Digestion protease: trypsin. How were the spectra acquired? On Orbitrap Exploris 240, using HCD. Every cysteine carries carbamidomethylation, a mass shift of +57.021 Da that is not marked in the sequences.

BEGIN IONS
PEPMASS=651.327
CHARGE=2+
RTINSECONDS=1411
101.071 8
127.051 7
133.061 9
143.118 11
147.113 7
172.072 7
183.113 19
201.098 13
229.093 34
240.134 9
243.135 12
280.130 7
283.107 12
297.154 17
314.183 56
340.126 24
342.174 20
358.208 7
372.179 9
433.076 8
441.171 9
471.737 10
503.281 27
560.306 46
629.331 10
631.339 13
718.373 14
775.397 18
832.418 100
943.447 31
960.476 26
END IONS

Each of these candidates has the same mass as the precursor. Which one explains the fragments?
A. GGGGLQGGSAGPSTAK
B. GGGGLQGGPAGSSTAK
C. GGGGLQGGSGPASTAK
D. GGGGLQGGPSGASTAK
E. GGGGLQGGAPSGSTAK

Answer: A

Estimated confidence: confident, 99%
Matched peaks:
immonium Q 101.071
y1 147.113
b3 172.072
a4 201.098
b4 229.093
a5 314.183
b5 342.174
y11-H2O++ 471.737
y5 503.281
y6 560.306
y7 631.339
y8 718.373
y9 775.397
y10 832.418
y11-NH3 943.447
y11 960.476